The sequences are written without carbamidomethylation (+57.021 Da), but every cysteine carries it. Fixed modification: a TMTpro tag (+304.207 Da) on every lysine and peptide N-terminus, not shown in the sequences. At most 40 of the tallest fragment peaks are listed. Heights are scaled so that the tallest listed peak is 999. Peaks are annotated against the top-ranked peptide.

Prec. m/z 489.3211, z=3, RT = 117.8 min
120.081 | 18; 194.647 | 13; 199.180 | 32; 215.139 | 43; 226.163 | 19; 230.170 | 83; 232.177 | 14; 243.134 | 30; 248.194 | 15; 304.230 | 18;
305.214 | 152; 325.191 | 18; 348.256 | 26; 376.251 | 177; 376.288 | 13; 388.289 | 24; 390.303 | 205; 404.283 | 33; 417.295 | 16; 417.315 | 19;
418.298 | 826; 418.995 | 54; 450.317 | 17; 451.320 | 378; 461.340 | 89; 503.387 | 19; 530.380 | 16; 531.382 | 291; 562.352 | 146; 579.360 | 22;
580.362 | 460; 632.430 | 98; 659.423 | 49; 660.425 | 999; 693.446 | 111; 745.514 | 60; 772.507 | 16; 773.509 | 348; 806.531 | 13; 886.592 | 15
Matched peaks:
451.320	y1 +K
226.163	y1(2+)
580.362	y2 +E
693.446	y3 +I
806.531	y4 +I
418.298	b1 +I
531.382	b2 +I
660.425	b3 +E
773.509	b4 +I
886.592	b5 +I
562.352	y2-18
390.303	a1
503.387	a2
632.430	a3
745.514	a4
215.139	int IE-28
243.134	int IE
305.214	tag ion
Top hit: IIEIIEK (35%); or LIELLEK (35%); or LLELLEK (15%); or LIEILEK (5%)
I/L variants: identical fragment masses.

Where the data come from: Organism: Mus musculus. Sample conditions: material: chondrocytes; extract: total protein (unenriched); fraction: 05. Enzyme used for proteolysis: trypsin. The spectra were recorded on Orbitrap Fusion Lumos.